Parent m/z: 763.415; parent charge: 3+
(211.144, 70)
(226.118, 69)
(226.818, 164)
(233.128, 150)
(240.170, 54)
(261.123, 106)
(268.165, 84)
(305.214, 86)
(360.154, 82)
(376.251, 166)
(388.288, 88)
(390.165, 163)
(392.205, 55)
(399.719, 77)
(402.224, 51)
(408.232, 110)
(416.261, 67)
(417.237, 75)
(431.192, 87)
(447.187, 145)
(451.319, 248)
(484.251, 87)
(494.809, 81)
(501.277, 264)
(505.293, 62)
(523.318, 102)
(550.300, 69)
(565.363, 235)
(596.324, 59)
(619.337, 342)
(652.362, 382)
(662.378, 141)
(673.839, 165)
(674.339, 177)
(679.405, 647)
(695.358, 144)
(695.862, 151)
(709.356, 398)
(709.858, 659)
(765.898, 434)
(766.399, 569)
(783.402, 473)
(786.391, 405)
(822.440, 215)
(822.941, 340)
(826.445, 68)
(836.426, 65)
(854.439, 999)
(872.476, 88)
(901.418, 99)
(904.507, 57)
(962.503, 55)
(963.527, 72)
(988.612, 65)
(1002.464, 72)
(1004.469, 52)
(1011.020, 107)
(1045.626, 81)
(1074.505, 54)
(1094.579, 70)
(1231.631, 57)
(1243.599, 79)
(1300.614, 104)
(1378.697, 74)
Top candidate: [TMTpro]-AFEMAPYEGPLVNNK[TMTpro]
Assignment confidence: 99%
Mods: a TMTpro tag on the N-terminus and a TMTpro tag on K15
Formula: C92[13C]14H164N20[15N]4O29S
Calculated mass: 2287.2168 Da
Explained intensity: 40%
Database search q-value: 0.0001
Organism: Bdellovibrio bacteriovorus
Order taken from the database: P6-E8, P10-V12
Ions assigned: {"y1": 451.319, "y2": 565.363, "y3": 679.405, "y6": 988.612, "y6 2+": 494.809, "y7": 1045.626, "b1": 376.251, "b2": 523.318, "b3": 652.362, "b4": 783.402, "b5": 854.439, "b8": 1243.599, "b9": 1300.614, "y3-NH3": 662.378, "b5-H2O": 836.426, "a5": 826.445, "internal GPL": 268.165, "internal PYE": 390.165, "internal PYEG": 447.187, "tag ion": 305.214}

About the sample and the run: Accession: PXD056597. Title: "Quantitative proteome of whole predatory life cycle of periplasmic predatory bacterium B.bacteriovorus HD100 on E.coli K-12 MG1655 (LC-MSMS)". The sample material stems from Bdellovibrio bacteriovorus HD100. Sample details: strain: HD100 and K-12 MG1655; material: cell pellet; genotype: wild type; medium: Ca/HEPES buffer. Protein cleavage by trypsin. Instrument = Orbitrap Fusion Lumos.